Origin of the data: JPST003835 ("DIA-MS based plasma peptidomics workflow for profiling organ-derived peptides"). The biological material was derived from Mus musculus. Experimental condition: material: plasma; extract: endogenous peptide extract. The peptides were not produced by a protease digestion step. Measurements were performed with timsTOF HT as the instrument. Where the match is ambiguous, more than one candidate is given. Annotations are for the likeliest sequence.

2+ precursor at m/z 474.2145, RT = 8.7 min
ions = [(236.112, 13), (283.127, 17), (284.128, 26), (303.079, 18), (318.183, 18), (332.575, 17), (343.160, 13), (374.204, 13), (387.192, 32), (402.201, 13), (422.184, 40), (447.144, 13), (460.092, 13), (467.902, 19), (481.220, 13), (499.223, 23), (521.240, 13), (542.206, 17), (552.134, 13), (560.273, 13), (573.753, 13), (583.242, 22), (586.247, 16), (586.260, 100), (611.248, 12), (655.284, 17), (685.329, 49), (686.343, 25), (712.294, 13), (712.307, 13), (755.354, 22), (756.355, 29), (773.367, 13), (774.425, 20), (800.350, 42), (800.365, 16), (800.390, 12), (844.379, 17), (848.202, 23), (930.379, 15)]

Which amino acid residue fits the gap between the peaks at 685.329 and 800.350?
Gap: 115.021 | Match: aspartate (D) | Residue mass: 115.027

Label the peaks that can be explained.
499.223 -> y5, 685.329 -> y7 +VS, 343.160 -> y7 2+, 800.350 -> y8 +D, 586.260 -> b5, 481.220 -> y5-H2O, 712.307 -> b7-H2O

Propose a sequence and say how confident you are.
FDVSHGSAQ (prob. 0.98)

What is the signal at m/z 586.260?
Peak at m/z 586.260, assigned b5: the first 5 residues (FDVSH), charge 1+.